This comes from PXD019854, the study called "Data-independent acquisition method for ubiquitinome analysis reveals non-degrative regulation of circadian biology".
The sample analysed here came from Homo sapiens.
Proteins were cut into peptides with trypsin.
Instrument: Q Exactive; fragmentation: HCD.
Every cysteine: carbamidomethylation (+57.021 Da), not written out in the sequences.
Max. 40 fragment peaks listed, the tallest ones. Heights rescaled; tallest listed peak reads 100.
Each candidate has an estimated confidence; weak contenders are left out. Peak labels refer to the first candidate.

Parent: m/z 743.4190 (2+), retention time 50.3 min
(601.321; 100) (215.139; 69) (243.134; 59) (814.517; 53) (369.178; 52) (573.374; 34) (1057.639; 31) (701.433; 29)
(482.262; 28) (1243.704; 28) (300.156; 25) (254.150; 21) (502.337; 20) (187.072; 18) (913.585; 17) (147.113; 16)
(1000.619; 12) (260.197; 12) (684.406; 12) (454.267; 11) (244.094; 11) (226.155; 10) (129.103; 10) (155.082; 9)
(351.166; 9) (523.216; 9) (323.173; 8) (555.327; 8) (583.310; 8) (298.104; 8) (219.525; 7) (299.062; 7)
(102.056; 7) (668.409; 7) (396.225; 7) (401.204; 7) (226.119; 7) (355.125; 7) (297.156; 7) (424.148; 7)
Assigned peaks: 102.056: immonium E | 129.103: y1-18 | 147.113: y1 | 187.072: int(EG) | 215.139: a2 | 243.134: b2 | 244.094: int(GEG) | 260.197: y2 | 300.156: b3 | 502.337: y3 | 555.327: int(LQAK(gg)) | 573.374: y4 | 684.406: y5-17 | 701.433: y5 | 814.517: y6 | 913.585: y7 | 1000.619: y8 | 1057.639: y9 | 1243.704: y11
Top hit: IEGEGSVLQAK(gg)LK
Reliability: 99%
Next best: none close
Modified residues: a diglycine remnant of ubiquitin on K11 | Error: +2.4 ppm | Share of listed intensity explained: 58% | Backbone bonds with an ion: 11 of 12 | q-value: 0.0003 | Protein match: Major vault protein (MVP, Q14764) | Protein's organism: Homo sapiens